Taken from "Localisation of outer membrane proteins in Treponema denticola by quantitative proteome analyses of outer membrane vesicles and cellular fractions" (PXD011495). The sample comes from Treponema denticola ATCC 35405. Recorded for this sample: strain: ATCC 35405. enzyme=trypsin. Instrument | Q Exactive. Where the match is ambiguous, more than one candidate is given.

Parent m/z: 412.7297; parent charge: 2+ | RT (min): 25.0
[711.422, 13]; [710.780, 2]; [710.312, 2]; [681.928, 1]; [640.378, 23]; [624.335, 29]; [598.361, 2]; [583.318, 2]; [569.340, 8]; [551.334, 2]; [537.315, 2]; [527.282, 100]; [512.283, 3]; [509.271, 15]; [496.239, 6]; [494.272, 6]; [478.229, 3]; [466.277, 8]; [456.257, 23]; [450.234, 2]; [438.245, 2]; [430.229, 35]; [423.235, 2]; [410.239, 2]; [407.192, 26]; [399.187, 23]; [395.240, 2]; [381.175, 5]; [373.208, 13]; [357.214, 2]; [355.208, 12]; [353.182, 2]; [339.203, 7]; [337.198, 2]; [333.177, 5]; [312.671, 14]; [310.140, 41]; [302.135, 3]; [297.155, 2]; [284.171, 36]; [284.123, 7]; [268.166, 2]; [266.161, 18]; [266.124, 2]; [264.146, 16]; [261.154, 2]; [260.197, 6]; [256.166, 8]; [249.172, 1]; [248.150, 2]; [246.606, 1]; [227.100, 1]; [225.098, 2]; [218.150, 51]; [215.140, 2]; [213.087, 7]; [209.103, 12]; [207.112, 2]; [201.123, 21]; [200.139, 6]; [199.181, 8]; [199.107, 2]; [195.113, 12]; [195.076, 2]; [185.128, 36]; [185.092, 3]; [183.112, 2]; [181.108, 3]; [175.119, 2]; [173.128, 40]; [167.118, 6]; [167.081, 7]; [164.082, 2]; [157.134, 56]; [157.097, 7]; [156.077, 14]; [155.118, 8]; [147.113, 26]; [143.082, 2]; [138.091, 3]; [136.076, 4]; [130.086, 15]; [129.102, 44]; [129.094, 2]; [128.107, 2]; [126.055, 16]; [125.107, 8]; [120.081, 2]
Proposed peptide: LSPPPDAK [99%]
Elemental formula: C37H61N9O12
Error: +1.1 ppm
Backbone bonds with an ion: 6 of 7
Protein match: Ion-translocating oxidoreductase complex subunit C (nqrA, Q73PG1)
Position in protein: 146-153
Stretches of unproven order: L1-S2
Assignments: 147.113 is y1, 218.150 is y2, 333.177 is y3, 430.229 is y4, 527.282 is y5, 264.146 is y5²⁺, 624.335 is y6, 312.671 is y6²⁺, 201.123 is b2, 129.102 is y1-H2O, 130.086 is y1-NH3, 200.139 is y2-H2O, 509.271 is y5-H2O, 183.112 is b2-H2O, 173.128 is a2, 284.123 is internal-PDA, 310.140 is internal-PPD, 381.175 is internal-PPDA, 407.192 is internal-PPPD, 478.229 is internal-PPPDA